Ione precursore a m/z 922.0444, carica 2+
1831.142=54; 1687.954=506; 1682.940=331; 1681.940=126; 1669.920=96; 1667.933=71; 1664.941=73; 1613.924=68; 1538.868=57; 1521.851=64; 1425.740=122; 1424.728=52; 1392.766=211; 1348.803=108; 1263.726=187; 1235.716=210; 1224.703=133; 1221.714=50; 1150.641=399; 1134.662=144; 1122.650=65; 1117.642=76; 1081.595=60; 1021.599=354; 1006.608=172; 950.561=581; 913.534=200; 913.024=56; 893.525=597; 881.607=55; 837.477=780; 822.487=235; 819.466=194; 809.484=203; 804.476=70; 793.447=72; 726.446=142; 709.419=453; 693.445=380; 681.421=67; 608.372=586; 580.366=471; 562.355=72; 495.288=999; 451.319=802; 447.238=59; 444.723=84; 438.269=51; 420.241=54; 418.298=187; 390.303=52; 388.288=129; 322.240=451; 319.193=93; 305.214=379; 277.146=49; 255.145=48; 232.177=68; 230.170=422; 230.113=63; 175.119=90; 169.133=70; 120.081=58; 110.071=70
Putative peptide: [TMTpro]-W[Trp->Kynurenin]LTQIAELEK[TMTpro], fairly high
Error: -0.3 ppm
Matched intensity: 68%
Precursor neutral mass: 1842.074 Da
Fragment matches: y1 +K[TMTpro] (451.319), y2 +E (580.366), y3 +L (693.445), y4 +E (822.487), y5 +A (893.525), y6 +I (1006.608), y7 +Q (1134.662), y8 +T (1235.716), y9 +L (1348.803), b1 +[TMTpro]-W[Trp->Kynurenin] (495.288), b2 +L (608.372), b3 +T (709.419), b4 +Q (837.477), b5 +I (950.561), b6 +A (1021.599), b7 +E (1150.641), b8 +L (1263.726), b9 +E (1392.766), y2-H2O (562.355), y4-H2O (804.476), y7-NH3 (1117.642), b4-H2O (819.466), a3 (681.421), a4 (809.484), a7 (1122.650), prec-NH3 2+ (913.534), int TQ (230.113), tag ion (305.214)

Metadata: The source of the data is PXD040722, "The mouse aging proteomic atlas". Source organism: Mus musculus. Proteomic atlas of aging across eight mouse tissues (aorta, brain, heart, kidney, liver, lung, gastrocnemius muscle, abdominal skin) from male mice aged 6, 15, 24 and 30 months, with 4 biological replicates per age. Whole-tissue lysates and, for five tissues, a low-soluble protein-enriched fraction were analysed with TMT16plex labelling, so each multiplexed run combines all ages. Experimental condition: strain: C57BL/6J; genotype: wild type; mixed in run: ages 6, 15, 24 and 30 months. Peptides were produced with trypsin as the protease. Mass spectrometer: Orbitrap Fusion Lumos.